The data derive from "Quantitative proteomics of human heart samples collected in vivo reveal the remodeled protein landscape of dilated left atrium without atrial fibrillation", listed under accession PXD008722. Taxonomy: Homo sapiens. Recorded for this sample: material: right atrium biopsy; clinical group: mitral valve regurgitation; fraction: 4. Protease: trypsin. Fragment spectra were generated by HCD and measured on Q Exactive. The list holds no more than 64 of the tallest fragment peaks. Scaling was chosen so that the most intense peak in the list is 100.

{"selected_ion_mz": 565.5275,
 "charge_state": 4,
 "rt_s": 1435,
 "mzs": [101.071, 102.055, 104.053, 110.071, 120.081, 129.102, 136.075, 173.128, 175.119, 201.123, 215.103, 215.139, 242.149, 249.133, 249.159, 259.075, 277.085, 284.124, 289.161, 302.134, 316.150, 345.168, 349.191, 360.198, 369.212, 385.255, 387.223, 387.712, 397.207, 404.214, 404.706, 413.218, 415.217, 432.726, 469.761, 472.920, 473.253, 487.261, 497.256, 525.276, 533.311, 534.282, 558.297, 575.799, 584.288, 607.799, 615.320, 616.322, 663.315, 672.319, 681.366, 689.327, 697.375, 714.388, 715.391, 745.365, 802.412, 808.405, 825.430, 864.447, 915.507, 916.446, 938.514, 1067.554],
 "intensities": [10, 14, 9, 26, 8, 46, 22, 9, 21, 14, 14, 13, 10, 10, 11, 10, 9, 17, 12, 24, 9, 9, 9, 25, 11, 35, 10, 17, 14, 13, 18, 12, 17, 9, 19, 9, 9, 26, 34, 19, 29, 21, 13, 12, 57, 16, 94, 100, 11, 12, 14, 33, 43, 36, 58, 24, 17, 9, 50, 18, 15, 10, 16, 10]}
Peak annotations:
584.288 → y5
825.430 → y7
129.102 → b2 2+
697.375 → y6
497.256 → y4
689.327 → b6
110.071 → H immonium
360.198 → y3
534.282 → y9 2+
175.119 → y1
525.276 → y9-H2O 2+
469.761 → y8 2+
404.706 → y7-NH3 2+
802.412 → b7
938.514 → y8
607.799 → y10 2+
102.055 → E immonium
201.123 → LS internal
404.214 → y7-H2O 2+
672.319 → y11 2+
289.161 → y2
413.218 → y7 2+
575.799 → y10-CH4SO 2+
663.315 → y11-H2O 2+
259.075 → EM(ox)-H2O internal
101.071 → Q immonium
916.446 → b8
1067.554 → y9
242.149 → IQ internal
249.133 → y4 2+
277.085 → EM(ox) internal
104.053 → M immonium
345.168 → b6 2+
808.405 → y7-NH3
173.128 → LS-CO internal
349.191 → y6 2+
Assignment: KKMEGDLNEM(ox)EIQLSHANR
Probability correct: 0.99
Intensity explained: 50%; Bonds covered: 14 of 18; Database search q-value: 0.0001; Order not fixed by the main ion series: M3-D6